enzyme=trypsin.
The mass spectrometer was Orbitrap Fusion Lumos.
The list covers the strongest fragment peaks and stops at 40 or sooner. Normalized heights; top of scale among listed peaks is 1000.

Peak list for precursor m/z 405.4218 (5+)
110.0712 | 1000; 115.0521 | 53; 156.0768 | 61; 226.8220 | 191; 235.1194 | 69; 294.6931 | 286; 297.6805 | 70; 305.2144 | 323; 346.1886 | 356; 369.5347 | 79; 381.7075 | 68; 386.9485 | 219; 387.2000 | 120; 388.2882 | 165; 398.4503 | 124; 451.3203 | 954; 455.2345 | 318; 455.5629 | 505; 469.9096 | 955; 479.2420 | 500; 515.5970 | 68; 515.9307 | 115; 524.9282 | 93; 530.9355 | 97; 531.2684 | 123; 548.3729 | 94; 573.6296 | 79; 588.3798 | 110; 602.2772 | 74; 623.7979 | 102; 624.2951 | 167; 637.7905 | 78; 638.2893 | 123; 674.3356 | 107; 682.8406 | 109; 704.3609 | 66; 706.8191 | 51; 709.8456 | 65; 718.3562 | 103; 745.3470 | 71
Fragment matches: 451.3203 is y1; 588.3798 is y2; 294.6931 is y2++; 346.1886 is b3++; 381.7075 is b4++; 682.8406 is b9++; 455.5629 is b9+++; 718.3562 is b10++; 479.2420 is b10+++; 524.9282 is b11+++; 623.7979 is b8-NH3++; 709.8456 is b10-NH3++; 110.0712 is H immonium; 305.2144 is cleaved tag
Best candidate: (tmtpro)-RDDASREETAHK(tmtpro)
Confidence in the match: very likely
Next best: -
Modifications: a TMTpro tag on the N-terminus and a TMTpro tag on K12; Formula: C71[13C]14H141N23[15N]4O29; Calculated monoisotopic mass: 2022.0740 Da; Precursor error: -0.7 ppm; Intensity explained: 55%